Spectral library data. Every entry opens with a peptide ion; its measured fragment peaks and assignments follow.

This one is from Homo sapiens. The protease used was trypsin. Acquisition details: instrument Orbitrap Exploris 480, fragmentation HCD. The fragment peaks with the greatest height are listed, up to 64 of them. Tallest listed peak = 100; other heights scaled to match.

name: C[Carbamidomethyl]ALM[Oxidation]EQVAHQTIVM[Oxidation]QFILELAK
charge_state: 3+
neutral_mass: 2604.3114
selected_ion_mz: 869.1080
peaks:
(120.08, 18) [Imm-F]
(133.04, 17) [a1]
(141.07, 14)
(147.11, 17) [y1]
(191.12, 17)
(204.08, 74) [a2]
(218.15, 19) [y2]
(230.08, 61)
(232.07, 100) [b2]
(262.15, 15)
(331.23, 17) [y3]
(343.16, 28)
(345.16, 65) [b3]
(375.23, 15)
(412.18, 21)
(430.19, 13)
(460.28, 14) [y4]
(492.19, 19) [b4]
(554.81, 13) [y9^2]
(573.36, 18) [y5]
(575.25, 25)
(634.28, 30) [b11-H2O^2]
(643.29, 43) [b11^2]
(651.34, 28)
(654.34, 22)
(686.44, 21) [y6]
(690.82, 18) [b12-H2O^2]
(697.86, 44)
(699.83, 14) [b12^2]
(754.40, 27)
(764.43, 19)
(811.42, 23)
(833.51, 33) [y7]
(842.11, 13)
(843.97, 13) [y14^2]
(847.78, 13) [prec-CH4SO^3]
(848.11, 28) [prec-CH4SO^3 isotope]
(852.18, 15)
(859.93, 36)
(860.43, 46)
(863.11, 16) [prec-H2O^3]
(879.48, 18) [y15^2]
(901.49, 31)
(902.49, 32)
(961.57, 23) [y8]
(973.44, 14)
(993.05, 13) [y17^2]
(1030.53, 38)
(1031.53, 56)
(1044.61, 16) [y9-CH4SO]
(1057.57, 29) [y18^2]
(1086.54, 30)
(1099.09, 24) [y19-CH4SO^2]
(1108.61, 38) [y9]
(1131.09, 43) [y19^2]
(1143.61, 22)
(1144.62, 57)
(1155.63, 26) [y20-CH4SO^2]
(1187.63, 43) [y20^2]
(1207.67, 43) [y10]
(1307.68, 35)
(1320.76, 15) [y11]
(1394.71, 41)
(1422.81, 12)
Match probability: 0.99

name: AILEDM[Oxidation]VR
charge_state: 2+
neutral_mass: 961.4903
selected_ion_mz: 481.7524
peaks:
(110.07, 2)
(120.08, 5)
(129.10, 5)
(131.08, 2)
(136.08, 3)
(147.11, 4)
(157.13, 100) [a2]
(159.08, 4)
(171.08, 6)
(173.13, 30)
(175.12, 16) [y1]
(183.11, 2)
(185.13, 44) [b2]
(187.14, 3)
(189.09, 6)
(199.07, 8)
(199.18, 3)
(201.12, 9)
(215.14, 10) [int LE-CO]
(217.08, 10)
(233.13, 10)
(242.11, 3)
(243.13, 11) [int LE]
(260.12, 3)
(261.12, 4)
(266.15, 4)
(274.19, 5) [y2]
(284.16, 7)
(288.20, 12)
(294.14, 4)
(298.21, 6) [b3]
(312.15, 7)
(313.19, 2)
(357.22, 3) [y3-CH4SO]
(373.71, 3)
(384.21, 5)
(389.69, 15) [y6^2]
(393.23, 5)
(403.23, 4)
(415.20, 6)
(415.54, 3)
(417.25, 6)
(421.22, 5) [y3]
(472.25, 6) [y4-CH4SO]
(472.77, 3)
(477.20, 3)
(492.24, 2)
(504.28, 38)
(536.25, 23) [y4]
(601.29, 16) [y5-CH4SO]
(603.35, 17)
(615.31, 14)
(622.80, 3)
(633.32, 50)
(647.28, 3) [y5-H2O]
(665.29, 50) [y5]
(702.41, 6)
(714.38, 42) [y6-CH4SO]
(746.40, 14)
(767.40, 7)
(778.38, 96) [y6]
(833.44, 5)
(862.38, 2)
(983.48, 4)
Match probability: 0.99